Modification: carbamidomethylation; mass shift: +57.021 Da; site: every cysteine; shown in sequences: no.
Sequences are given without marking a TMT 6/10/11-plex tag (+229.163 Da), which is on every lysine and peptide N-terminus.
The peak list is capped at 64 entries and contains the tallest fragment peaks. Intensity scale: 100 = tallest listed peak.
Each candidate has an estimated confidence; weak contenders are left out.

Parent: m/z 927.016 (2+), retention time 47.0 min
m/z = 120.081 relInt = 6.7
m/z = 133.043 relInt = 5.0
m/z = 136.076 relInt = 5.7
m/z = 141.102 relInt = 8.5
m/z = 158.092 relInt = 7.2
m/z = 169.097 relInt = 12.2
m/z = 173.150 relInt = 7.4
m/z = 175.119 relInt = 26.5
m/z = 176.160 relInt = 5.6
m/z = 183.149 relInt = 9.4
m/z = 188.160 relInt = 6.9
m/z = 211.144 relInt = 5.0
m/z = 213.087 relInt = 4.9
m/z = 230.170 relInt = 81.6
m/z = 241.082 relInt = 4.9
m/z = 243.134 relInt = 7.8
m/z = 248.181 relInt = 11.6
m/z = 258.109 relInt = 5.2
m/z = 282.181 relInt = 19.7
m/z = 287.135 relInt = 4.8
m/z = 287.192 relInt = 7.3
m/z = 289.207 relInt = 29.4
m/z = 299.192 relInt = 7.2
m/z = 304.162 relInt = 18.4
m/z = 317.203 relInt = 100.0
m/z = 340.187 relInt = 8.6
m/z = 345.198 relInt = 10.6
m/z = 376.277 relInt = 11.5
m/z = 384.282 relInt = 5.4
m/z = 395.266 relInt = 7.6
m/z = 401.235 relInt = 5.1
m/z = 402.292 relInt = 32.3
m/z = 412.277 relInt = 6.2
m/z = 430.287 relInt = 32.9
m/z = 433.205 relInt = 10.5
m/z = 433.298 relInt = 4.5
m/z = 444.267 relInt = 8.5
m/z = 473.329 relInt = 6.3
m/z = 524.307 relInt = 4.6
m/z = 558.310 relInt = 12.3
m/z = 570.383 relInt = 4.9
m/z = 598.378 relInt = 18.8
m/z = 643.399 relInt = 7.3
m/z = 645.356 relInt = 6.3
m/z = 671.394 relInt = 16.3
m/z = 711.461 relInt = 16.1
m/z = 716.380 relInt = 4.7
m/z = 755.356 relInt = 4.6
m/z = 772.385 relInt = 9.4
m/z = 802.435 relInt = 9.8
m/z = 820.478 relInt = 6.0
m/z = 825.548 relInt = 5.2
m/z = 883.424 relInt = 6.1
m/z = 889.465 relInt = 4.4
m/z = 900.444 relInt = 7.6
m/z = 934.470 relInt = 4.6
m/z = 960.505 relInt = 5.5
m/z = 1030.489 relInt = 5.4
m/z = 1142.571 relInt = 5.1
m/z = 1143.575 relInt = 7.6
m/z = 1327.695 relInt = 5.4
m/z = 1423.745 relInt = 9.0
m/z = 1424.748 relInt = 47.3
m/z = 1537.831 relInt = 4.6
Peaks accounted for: 175.12 y1 | 304.16 y2 | 433.21 y3 | 772.39 y6 | 900.44 y7 | 1142.57 y9 | 1423.75 y12 | 317.20 b1 | 430.29 b2 | 598.38 b4 | 711.46 b5 | 158.09 y1-NH3 | 287.14 y2-NH3 | 755.36 y6-NH3 | 883.42 y7-NH3 | 412.28 b2-H2O | 289.21 a1 | 402.29 a2 | 570.38 a4 | 141.10 PA-CO internal | 169.10 PA internal | 183.15 IP-CO internal | 211.14 IP internal | 243.13 IE internal | 258.11 EQ internal | 282.18 IPA internal | 340.19 PLE internal | 395.27 IPAI internal | 524.31 PAIIE internal | 230.17 tag ion
Interpretation: SIPAIIEQPLEEER (confidence 0.99)
Modifications: only the fixed ones; Chemical formula: C79[13C]4H138N19[15N]O27; Theoretical neutral mass: 1852.0145 Da; Intensity explained: 65%; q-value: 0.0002; Stretches of unproven order: P3-A4, I6-E7, P9-E11

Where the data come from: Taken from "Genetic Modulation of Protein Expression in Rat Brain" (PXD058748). Organism: Rattus norvegicus. The sample: material: whole brain. The protease here was trypsin. Run on Orbitrap Fusion, fragmented with HCD.